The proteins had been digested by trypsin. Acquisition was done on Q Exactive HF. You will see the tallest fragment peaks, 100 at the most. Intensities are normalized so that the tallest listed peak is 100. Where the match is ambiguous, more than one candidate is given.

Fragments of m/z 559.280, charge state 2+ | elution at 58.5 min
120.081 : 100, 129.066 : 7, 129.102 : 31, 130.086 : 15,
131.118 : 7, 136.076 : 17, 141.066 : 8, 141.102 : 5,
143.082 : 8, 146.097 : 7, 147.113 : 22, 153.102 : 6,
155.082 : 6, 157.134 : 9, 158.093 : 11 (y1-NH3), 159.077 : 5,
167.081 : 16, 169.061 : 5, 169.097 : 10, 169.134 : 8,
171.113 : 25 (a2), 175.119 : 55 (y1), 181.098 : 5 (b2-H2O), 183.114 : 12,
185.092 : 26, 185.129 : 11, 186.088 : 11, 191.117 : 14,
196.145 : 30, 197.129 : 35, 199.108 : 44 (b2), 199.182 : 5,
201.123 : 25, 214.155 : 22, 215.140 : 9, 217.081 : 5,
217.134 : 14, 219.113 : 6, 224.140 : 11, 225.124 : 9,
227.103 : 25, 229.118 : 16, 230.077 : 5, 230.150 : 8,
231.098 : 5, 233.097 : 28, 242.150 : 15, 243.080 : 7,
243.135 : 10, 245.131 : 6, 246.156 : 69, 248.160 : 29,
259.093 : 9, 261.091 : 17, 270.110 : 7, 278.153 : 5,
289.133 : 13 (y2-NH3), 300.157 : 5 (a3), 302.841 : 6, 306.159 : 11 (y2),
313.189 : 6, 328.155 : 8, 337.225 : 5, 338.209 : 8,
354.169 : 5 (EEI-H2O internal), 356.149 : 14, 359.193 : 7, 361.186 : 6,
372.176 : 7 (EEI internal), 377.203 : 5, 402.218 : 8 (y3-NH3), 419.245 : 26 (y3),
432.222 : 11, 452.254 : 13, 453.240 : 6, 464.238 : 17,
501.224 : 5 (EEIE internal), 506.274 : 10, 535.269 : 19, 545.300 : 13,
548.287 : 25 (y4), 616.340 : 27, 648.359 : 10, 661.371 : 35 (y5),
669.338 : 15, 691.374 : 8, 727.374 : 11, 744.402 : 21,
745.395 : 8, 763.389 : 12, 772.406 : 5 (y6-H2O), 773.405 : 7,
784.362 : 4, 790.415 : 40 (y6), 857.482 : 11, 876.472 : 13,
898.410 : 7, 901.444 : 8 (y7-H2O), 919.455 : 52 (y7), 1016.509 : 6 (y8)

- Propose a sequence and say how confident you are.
  TPEEIELMR
Estimated confidence: 0.99
Alternative assignments: none in contention
Probably mixed in: QLLDIASETK/2 at m/z 559.31, with 147.113 = y1, 242.150 = b2, 248.160 = y2, 377.203 = y3, 464.238 = y4, 535.269 = y5, 648.359 = y6, 763.389 = y7, 876.472 = y8